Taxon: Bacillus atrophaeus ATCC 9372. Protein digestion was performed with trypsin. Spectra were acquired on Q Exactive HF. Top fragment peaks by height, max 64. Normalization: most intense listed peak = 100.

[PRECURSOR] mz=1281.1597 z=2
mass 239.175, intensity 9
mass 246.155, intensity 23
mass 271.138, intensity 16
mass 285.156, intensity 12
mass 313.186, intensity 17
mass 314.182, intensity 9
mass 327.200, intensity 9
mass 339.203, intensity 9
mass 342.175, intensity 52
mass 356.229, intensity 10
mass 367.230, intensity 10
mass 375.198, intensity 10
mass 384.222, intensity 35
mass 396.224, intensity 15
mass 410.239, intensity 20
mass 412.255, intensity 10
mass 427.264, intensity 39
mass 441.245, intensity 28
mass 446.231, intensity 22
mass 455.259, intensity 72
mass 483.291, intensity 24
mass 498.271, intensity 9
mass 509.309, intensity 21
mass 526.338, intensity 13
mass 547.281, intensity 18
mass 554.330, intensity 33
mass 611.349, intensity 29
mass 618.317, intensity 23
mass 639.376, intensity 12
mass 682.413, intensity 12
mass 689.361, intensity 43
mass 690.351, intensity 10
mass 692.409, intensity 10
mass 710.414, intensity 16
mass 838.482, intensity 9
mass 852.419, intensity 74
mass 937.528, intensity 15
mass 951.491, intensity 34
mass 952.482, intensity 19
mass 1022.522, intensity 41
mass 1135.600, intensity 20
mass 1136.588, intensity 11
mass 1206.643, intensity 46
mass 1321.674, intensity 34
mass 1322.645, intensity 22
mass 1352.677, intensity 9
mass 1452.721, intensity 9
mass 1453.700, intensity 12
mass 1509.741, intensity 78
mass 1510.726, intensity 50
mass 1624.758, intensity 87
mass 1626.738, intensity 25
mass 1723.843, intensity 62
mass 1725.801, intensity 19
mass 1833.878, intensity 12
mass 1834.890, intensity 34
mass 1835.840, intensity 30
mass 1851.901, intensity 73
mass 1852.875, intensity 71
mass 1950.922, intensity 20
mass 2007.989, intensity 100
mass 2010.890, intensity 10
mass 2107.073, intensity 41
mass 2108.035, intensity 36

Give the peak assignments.
y2 = 246.155, y3 = 375.198, y4 = 446.231, y5 = 547.281, y6 = 618.317, y7 = 689.361, y8 = 852.419, y9 = 951.491, y10 = 1022.522, y11 = 1135.600, y12 = 1206.643, y13 = 1321.674, y14 = 1452.721, y15 = 1509.741, y16 = 1624.758, y17 = 1723.843, y18 = 1851.901, y19 = 1950.922, y20 = 2007.989, y21 = 2107.073, b4 = 285.156, b5 = 342.175, b6 = 455.259, b7 = 554.330, b8 = 611.349, b9 = 710.414, b10 = 838.482, b11 = 937.528, y18-18 = 1833.878, y18-17 = 1834.890, b9-18 = 692.409, a5 = 314.182, a6 = 427.264, internal AAAG = 271.138, internal AAGI = 313.186, internal VQV = 327.200, internal VGVQ = 384.222

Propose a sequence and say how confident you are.
AAAAGIVGVQVDGMDALAVYAATAEAR (confident)

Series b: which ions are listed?
b4, b5, b6, b7, b8, b9, b10 and b11.

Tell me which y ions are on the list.
y2, y3, y4, y5, y6, y7, y8, y9, y10, y11, y12, y13, y14, y15, y16, y17, y18, y19, y20 and y21.

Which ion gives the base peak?
The ion at m/z 2007.989 is y20, corresponding to the last 20 residues (GVQVDGMDALAVYAATAEAR), charge 1+.

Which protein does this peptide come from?
Pyruvate dehydrogenase E1 component subunit alpha (BATR1942_05060, A0ABN3Z841), residues 226 to 252.